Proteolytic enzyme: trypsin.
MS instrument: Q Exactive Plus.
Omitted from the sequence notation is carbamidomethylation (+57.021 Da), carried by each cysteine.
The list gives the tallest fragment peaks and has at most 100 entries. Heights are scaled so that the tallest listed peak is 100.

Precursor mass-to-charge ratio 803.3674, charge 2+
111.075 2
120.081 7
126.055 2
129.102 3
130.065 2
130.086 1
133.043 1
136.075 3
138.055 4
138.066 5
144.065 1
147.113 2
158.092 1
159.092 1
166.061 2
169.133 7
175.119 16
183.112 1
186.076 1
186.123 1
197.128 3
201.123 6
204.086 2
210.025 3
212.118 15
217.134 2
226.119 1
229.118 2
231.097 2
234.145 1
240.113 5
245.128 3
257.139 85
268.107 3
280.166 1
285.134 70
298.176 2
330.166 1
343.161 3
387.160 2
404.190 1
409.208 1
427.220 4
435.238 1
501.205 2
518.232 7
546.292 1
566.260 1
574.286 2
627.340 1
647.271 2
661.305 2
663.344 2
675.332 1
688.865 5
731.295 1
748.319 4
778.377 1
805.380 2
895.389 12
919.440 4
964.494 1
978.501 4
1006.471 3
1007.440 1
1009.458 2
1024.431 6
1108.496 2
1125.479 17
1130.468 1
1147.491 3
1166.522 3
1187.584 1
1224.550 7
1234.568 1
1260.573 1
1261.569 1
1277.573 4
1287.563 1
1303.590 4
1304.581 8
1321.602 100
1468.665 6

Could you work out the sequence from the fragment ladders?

For the precursor at m/z 803.3674 in charge state 2+, the neutral mass is 1604.720 Da.

Starting from water plus a proton (19.018), the y series reads from the C-terminus:
y1 175.119: +156.101 = R
y3 404.190: +229.071 = a mass that would fit D + N
y4 518.232: +114.042 = N
y5 647.271: +129.039 = E
y6 748.319: +101.048 = T
y7 895.389: +147.070 = F
y8 1024.431: +129.042 = E
y9 1125.479: +101.048 = T
y10 1224.550: +99.071 = V
y11 1321.602: +97.052 = P
y12 1468.665: +147.063 = F
The whole peptide (MH+) lies 137.06 above the last y ion, matching H

Putting the steps together: HFPVTEFTEN[229.071 Da]R. This is not a full sequence.

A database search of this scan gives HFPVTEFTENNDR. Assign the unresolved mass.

ND accounts for the 229.071 gap (calc. 229.070).
The whole peptide comes to 1604.722 Da, against 1604.720 measured.

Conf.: 99%
Marked peaks:
| m/z | ion |
|---|---|
| 175.12 | y1 +R |
| 404.19 | y3 +ND |
| 518.23 | y4 +N |
| 647.27 | y5 +E |
| 748.32 | y6 +T |
| 895.39 | y7 +F |
| 1024.43 | y8 +E |
| 1125.48 | y9 +T |
| 1224.55 | y10 +V |
| 1321.60 | y11 +P |
| 661.31 | y11(2+) |
| 1468.67 | y12 +F |
| 285.13 | b2 +HF |
| 158.09 | y1-17 |
| 387.16 | y3-17 |
| 501.21 | y4-17 |
| 731.30 | y6-17 |
| 1303.59 | y11-18 |
| 1304.58 | y11-17 |
| 257.14 | a2 |
| 169.13 | internal-PV-28 |
| 183.11 | internal-VT-18 |
| 197.13 | internal-PV |
| 201.12 | internal-VT |
| 217.13 | internal-FP-28 |
| 231.10 | internal-TE |
| 245.13 | internal-FP |
| 280.17 | internal-PVT-18 |
| 298.18 | internal-PVT |
| 330.17 | internal-VTE |
| 427.22 | internal-PVTE |
| 574.29 | internal-PVTEF |
| 675.33 | internal-PVTEFT |
| 120.08 | imm F |